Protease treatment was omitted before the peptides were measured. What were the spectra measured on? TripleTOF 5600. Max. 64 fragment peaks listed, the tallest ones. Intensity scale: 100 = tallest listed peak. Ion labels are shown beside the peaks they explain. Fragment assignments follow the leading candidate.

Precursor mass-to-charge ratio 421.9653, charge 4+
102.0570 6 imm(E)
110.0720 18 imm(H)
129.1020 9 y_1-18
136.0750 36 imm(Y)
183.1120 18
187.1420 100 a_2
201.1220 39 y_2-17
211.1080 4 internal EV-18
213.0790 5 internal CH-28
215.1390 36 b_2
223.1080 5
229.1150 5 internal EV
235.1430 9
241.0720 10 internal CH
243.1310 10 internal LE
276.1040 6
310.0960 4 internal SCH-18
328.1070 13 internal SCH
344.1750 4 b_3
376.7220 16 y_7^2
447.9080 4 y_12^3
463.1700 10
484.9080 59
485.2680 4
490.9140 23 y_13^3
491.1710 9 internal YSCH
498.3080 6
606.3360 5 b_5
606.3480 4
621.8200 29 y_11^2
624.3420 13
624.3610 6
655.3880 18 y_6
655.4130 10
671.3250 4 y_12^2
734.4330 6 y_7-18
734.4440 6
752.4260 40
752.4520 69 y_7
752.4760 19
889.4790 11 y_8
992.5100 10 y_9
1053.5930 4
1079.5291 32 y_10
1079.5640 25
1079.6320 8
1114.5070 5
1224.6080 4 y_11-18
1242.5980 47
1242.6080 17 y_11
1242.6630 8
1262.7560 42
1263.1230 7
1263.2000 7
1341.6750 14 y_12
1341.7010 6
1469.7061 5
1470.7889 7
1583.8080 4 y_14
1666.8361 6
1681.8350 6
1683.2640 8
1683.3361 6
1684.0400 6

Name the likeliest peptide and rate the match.
TLEVYSCHPPRSPAK (prob. 99%)

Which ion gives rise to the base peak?
What appears at m/z 187.1420 is a_2, namely the first 2 residues (TL), charge 1+, minus CO.

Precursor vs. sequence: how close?
Taking 421.9673 as the calculated m/z, the error equals -4.8 ppm.

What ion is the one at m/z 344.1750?
Peak m/z 344.1750 -> b_3: the first 3 residues (TLE), charge 1+.

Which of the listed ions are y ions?
y6, y7, y8, y9, y10, y11, y12, y13 and y14.